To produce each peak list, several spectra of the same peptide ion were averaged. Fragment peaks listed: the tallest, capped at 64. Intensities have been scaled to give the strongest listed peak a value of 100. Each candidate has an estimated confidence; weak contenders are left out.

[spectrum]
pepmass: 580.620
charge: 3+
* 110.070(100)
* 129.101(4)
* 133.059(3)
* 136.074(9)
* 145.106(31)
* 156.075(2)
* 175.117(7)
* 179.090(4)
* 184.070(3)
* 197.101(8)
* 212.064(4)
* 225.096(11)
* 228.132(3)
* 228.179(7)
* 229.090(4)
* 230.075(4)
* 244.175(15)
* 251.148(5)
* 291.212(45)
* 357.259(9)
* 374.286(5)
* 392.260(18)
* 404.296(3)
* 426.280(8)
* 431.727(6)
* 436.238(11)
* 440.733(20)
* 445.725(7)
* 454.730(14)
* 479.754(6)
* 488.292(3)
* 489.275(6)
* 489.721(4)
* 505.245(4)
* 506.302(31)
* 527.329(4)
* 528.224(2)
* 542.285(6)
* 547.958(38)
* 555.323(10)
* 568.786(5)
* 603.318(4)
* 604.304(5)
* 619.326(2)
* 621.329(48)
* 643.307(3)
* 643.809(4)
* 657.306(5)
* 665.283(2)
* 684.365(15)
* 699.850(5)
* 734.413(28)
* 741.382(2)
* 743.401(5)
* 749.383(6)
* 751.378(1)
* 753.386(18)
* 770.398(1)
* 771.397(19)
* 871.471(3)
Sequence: [iTRAQ4plex]-VIS[Phospho]EESHLDNTK[iTRAQ4plex]
Match probability: 0.99
Calculated mass: 1738.8382 Da; Residues whose order the peaks leave open: S3-E5
Peak assignments:
y1 +K[iTRAQ4plex]: 291.212
y2 +T: 392.260
y3 +N: 506.302
y4 +D: 621.329
y5 +L: 734.413
y6 +H: 871.471
y6^2: 436.238
y7^2 +S: 479.754
b1 +[iTRAQ4plex]-V: 244.175
b2 +I: 357.259
y3-H2O: 488.292
y3-NH3: 489.275
y4-H2O: 603.318
y4-NH3: 604.304
y10-H3PO4^2: 643.307
y11-H3PO4^2: 699.850
b3-H3PO4: 426.280
b4-H3PO4: 555.323
b5-H3PO4: 684.365
b6-H3PO4: 771.397
b7-H3PO4^2: 454.730
b9-H3PO4^2: 568.786
p-H3PO4^3: 547.958
internal-SH-CO: 197.101
internal-SH: 225.096
internal-DN: 230.075
internal-HL: 251.148
immonium H: 110.070
cleaved tag: 145.106
y10-H3PO4^2+i: 643.809

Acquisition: Sampled organism(s): Plasmodium falciparum. Which fragmentation method? HCD.